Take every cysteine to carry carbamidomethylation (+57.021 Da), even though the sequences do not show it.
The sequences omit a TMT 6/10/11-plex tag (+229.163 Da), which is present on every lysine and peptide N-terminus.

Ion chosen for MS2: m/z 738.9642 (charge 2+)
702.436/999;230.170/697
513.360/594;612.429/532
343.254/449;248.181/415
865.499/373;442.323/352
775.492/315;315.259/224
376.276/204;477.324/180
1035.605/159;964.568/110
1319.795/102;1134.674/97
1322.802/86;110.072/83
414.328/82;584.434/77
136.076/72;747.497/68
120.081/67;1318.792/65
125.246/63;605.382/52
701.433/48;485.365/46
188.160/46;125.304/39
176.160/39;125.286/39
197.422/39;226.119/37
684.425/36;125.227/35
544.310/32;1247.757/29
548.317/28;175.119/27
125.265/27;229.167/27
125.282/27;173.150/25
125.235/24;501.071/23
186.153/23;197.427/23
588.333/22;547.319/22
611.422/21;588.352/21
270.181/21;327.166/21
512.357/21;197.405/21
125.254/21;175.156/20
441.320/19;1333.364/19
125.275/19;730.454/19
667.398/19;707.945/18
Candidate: LVAVYPQTK
Estimated probability: 99%
Alternative assignments: n/a
PTMs: only the fixed ones
Elemental formula: C64[13C]8H119N13[15N]2O17
Share of listed intensity explained: 77%
Cleavages seen: 8 of 8
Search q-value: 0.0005
Order not shown by the fragments: none
Annotation:
mz,ion
136.076,imm. Y
226.119,PQ internal
230.170,tag ion
270.181,VAV internal
315.259,a1
327.166,PQT internal
343.254,b1
376.276,y1
414.328,a2
442.323,b2
477.324,y2
485.365,a3
513.360,b3
584.434,a4
588.352,y3-NH3
605.382,y3
612.429,b4
684.425,y4-H2O
702.436,y4
730.454,prec-NH3++
747.497,a5
775.492,b5
865.499,y5
964.568,y6
1035.605,y7
1134.674,y8

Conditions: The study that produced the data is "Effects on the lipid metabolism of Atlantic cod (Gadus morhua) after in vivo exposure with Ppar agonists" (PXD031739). Sampled organism(s): Gadus morhua. Sample details: material: liver. Digestion enzyme: trypsin. These are HCD spectra acquired on Q Exactive.